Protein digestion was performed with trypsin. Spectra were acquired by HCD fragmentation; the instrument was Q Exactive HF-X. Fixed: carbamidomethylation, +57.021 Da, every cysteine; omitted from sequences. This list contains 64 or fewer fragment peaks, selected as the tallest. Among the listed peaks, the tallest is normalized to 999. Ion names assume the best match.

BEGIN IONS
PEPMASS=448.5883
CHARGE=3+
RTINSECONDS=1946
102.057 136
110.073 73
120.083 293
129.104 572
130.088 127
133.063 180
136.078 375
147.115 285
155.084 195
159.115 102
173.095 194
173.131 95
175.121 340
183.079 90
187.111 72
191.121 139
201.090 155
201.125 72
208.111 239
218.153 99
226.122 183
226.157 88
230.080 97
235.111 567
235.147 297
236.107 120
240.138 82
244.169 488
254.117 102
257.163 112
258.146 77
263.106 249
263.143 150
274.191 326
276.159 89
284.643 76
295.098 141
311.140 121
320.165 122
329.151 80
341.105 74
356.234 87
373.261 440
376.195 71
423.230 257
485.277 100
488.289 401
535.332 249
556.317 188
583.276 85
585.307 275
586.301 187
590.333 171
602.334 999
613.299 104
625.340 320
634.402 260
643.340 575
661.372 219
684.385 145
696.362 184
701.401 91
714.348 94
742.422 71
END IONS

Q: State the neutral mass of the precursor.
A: 1342.743 Da, found by subtracting 1.00728 from the m/z and multiplying the difference by 3.

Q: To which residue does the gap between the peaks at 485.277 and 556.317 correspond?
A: Here the gap is 71.040, a match for alanine (A) with its residue mass of 71.037.

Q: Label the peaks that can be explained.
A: y1 (175.12), y2 (274.19), y3 (373.26), y4 (488.29), y5 (602.33), y6 (701.40), b2 (257.16), b3 (356.23), b4 (485.28), b5 (556.32), b7 (742.42), y5-NH3 (585.31), b2-NH3 (240.14), b2-H2O^2+ (120.08), b6-H2O (625.34), int ASV (258.15), int VND (329.15), imm(E) (102.06)

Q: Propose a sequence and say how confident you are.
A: KQVEASVNDVVR
Match probability: 0.99
Also possible: nothing close

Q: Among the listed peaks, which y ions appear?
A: y1, y2, y3, y4, y5 and y6.

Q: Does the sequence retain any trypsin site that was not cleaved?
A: Missed cleavage count: 1; located after K1.

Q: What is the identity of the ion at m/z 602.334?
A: The signal at m/z 602.334 is annotated y5: the last 5 residues (NDVVR), charge 1+.